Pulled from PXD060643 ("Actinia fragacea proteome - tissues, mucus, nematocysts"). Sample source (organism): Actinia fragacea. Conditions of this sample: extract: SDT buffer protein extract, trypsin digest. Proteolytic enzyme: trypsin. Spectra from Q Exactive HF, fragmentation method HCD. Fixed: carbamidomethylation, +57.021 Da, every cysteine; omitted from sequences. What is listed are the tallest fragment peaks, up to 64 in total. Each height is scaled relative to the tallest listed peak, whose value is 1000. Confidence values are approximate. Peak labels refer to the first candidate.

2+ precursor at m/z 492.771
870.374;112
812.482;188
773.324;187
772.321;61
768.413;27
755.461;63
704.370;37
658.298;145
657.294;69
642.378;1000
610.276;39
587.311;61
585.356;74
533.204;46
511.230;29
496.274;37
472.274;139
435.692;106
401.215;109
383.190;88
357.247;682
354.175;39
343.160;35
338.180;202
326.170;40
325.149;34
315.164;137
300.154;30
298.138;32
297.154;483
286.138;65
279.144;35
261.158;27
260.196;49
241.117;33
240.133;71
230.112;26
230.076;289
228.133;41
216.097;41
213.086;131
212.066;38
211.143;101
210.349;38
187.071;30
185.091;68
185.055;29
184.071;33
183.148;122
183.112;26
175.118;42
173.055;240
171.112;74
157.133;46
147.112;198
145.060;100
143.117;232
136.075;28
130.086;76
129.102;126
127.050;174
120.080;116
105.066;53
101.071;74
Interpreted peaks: 129.10 y1-H2O, 130.09 y1-NH3, 143.12 internal GL-CO, 145.06 a2, 147.11 y1, 171.11 internal GL, 173.06 b2, 183.15 internal PI-CO, 185.09 internal DP-CO, 211.14 internal PI, 212.07 b3-H2O, 213.09 internal DP, 228.13 internal GLG, 230.08 b3, 260.20 y2, 286.14 internal DGL, 315.16 a4, 325.15 b4-H2O, 326.17 internal LDP, 343.16 b4, 357.25 y3, 383.19 internal GLDP, 472.27 y4, 585.36 y5, 610.28 b7-H2O, 642.38 y6, 755.46 y7, 812.48 y8
Call: GDGLGLDPIK, almost certain, 99%
Modified residues: none | Elemental formula: C43H73N11O15 | Monoisotopic mass: 983.5288 Da | Matched intensity: 62% | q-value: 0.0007 | Residues the ladder does not order: G1-D2